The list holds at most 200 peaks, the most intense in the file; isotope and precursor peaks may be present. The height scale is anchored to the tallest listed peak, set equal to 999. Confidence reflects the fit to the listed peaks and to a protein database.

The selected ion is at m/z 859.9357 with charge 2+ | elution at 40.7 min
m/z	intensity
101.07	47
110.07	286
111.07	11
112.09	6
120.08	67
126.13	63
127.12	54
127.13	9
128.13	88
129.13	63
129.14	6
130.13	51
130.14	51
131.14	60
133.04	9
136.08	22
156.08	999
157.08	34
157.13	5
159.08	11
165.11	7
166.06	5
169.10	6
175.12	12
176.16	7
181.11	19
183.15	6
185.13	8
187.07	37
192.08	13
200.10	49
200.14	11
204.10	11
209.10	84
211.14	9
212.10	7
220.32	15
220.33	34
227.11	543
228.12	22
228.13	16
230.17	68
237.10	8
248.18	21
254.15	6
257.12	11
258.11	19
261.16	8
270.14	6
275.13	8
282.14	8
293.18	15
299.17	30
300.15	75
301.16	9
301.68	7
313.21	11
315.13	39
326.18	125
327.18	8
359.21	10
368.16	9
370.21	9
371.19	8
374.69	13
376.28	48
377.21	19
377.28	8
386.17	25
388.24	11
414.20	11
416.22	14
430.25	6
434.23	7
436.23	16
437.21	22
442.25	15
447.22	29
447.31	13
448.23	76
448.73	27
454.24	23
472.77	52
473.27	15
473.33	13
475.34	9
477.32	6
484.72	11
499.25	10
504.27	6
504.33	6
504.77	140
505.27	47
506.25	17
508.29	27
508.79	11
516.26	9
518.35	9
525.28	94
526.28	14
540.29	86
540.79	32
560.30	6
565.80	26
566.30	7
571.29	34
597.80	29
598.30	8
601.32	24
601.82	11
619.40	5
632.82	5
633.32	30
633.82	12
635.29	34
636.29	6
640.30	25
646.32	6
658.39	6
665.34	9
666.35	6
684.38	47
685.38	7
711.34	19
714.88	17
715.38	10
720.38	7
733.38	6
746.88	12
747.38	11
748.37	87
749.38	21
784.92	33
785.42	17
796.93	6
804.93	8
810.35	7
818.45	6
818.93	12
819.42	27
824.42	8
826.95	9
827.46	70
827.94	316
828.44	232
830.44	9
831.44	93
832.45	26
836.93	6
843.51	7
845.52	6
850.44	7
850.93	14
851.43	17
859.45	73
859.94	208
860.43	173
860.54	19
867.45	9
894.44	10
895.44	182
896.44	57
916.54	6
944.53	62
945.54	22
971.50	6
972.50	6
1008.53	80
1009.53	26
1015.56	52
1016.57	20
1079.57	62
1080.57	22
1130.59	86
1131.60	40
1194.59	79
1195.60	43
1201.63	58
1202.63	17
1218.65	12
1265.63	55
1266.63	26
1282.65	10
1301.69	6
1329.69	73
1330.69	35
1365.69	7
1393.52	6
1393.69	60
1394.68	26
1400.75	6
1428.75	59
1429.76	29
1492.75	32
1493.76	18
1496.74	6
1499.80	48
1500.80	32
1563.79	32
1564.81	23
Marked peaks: y1 at 156.08; y2 at 227.11; y3 at 326.18; y4 at 454.24; y5 at 525.28; y6 at 640.30; y7 at 711.34; y8 at 824.42; y9 at 971.50; b1 at 377.21; b2 at 506.25; b3 at 635.29; b4 at 748.37; b5 at 895.44; b6 at 1008.53; b7 at 1079.57; b8 at 1194.59; b9 at 1265.63; b10 at 1393.69; b11 at 1492.75; b12 at 1563.79; y2-H2O at 209.10; y4-H2O at 436.23; y4-NH3 at 437.21; b2-CH4SO at 442.25; b3-CH4SO at 571.29; b4-CH4SO at 684.38; b5-CH4SO at 831.44; b6-CH4SO at 944.53; b7-CH4SO at 1015.56; b8-CH4SO at 1130.59; b9-CH4SO at 1201.63; b10-CH4SO at 1329.69; b11-CH4SO at 1428.75; b12-CH4SO at 1499.80; a4 at 720.38; a5 at 867.45; a10 at 1365.69; parent-CH4SO^2 at 827.94; parent-H2O^2 at 850.93; parent-NH3^2 at 851.43; parent^2 at 859.94; int(LA-CO) at 157.13; int(AD-CO) at 159.08; int(LA) at 185.13; int(AD) at 187.07; int(AQ) at 200.10; int(QV-CO) at 200.14; int(QV) at 228.13; int(ADA) at 258.11; int(LF) at 261.16; int(AQV) at 299.17; int(LAD) at 300.15; int(DAQ) at 315.13; int(AQVA) at 370.21; int(LADA) at 371.19; int(ADAQ) at 386.17; int(DAQV) at 414.20; int(FLAD) at 447.22; imm Q at 101.07; imm H at 110.07; imm F at 120.08; whole tag at 230.17; reporter ion at 126.13; reporter ion at 127.12; reporter ion at 127.13; reporter ion at 128.13; reporter ion at 129.13; reporter ion at 129.14; reporter ion at 130.13; reporter ion at 130.14; reporter ion at 131.14; imm H isotope at 111.07; y1 isotope at 157.08; y2 isotope at 228.12; int(LAD) isotope at 301.16; y3 isotope at 327.18; y5 isotope at 526.28; b3 isotope at 636.29; b4-CH4SO isotope at 685.38; b4 isotope at 749.38; parent-CH4SO^2 isotope at 828.44; b5-CH4SO isotope at 832.45; parent^2 isotope at 860.43; b5 isotope at 896.44; b6-CH4SO isotope at 945.54; y9 isotope at 972.50; b6 isotope at 1009.53; b7-CH4SO isotope at 1016.57; b7 isotope at 1080.57; b8-CH4SO isotope at 1131.60; b8 isotope at 1195.60; b9-CH4SO isotope at 1202.63; b9 isotope at 1266.63; b10-CH4SO isotope at 1330.69; b10 isotope at 1394.68; b11-CH4SO isotope at 1429.76; b11 isotope at 1493.76; b12-CH4SO isotope at 1500.80
Candidate peptides:
- [+229.1629]-M[+15.9949]EELFLADAQVAH	0.99
Precursor error: +1.2 ppm
Explained intensity: 79%
Measured neutral mass: 1717.857 Da
Cleavage: one end was not made by the enzyme
Residues the ladder does not order: none

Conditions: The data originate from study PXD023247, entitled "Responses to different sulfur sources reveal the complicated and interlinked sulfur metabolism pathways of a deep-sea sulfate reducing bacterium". Source species: Oceanidesulfovibrio marinus. Sample conditions: run type: fraction series; strain: CS1; material: cells. Protease for the digest: trypsin. Fragmentation: HCD; instrument: Q Exactive Plus.